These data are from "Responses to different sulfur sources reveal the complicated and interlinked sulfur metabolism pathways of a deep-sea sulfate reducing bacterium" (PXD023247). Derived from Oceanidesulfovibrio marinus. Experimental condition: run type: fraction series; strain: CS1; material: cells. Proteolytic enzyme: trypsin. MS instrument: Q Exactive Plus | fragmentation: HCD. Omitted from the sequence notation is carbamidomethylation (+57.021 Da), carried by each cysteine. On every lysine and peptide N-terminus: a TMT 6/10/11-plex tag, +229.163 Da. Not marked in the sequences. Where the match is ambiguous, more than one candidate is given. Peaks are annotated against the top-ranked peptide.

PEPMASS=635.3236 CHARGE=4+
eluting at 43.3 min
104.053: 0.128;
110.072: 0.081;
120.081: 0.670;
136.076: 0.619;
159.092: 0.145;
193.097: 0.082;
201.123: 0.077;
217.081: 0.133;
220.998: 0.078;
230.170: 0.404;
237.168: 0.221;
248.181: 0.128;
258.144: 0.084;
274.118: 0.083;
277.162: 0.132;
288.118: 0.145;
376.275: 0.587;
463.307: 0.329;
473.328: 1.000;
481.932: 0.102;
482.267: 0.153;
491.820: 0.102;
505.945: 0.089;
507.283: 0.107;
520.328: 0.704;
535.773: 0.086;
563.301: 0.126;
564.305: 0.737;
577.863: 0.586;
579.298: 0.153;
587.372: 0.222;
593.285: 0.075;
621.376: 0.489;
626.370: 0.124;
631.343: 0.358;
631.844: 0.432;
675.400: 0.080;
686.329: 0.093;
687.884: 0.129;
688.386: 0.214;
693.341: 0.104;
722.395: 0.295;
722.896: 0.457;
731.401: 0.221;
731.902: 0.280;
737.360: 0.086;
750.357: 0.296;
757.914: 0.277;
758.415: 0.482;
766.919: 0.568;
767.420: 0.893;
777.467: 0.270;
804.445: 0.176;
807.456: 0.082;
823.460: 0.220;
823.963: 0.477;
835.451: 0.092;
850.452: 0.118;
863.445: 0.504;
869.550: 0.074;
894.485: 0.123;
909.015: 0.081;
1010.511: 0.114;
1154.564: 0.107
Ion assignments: 376.28 is y1; 535.77 is y7++; 593.29 is y8++; 686.33 is y9++; 675.40 is b4; 804.45 is b5; 110.07 is imm. H; 120.08 is imm. F; 136.08 is imm. Y; 159.09 is imm. W; 230.17 is whole tag
Leading candidate: IFANEVYTWDAQQDHDK 55% / anything else 45%